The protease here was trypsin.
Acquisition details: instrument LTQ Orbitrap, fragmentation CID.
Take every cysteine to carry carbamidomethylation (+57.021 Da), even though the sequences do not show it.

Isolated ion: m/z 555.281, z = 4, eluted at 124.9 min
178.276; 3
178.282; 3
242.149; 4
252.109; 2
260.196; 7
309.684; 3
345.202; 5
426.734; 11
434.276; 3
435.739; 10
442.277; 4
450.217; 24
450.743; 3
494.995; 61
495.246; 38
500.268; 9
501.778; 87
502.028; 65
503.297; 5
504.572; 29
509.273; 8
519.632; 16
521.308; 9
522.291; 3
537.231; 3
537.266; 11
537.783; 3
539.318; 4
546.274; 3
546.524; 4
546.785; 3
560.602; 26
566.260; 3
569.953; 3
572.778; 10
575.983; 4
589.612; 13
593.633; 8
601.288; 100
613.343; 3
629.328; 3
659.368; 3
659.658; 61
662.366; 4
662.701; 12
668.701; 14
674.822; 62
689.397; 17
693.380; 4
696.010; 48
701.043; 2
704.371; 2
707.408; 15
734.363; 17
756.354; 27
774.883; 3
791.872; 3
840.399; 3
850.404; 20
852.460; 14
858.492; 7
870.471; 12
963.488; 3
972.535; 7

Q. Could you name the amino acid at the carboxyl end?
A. That is arginine (R).

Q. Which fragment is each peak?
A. 242.149 b(2)+; 434.276 b(4)-H2O+; 450.217 y(11)+++; 450.743 y(7)++; 494.995 y(17)++++; 495.246 y(17)++++ iso1; 504.572 y(12)+++; 521.308 b(5)-H2O+; 522.291 b(5)-NH3+; 539.318 b(5)+; 560.602 y(14)+++; 572.778 y(9)++; 589.612 y(15)+++; 601.288 y(10)++; 629.328 internal PLSPAY; 659.658 y(17)+++; 674.822 y(11)++; 689.397 b(7)-H2O+; 707.408 b(7)+; 756.354 y(12)++; 791.872 y(13)++; 840.399 y(14)++; 852.460 b(8)-H2O+; 870.471 b(8)+

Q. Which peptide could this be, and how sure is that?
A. {"QLPLSPAYFGEDGIFRHDR": "confident, 99%"}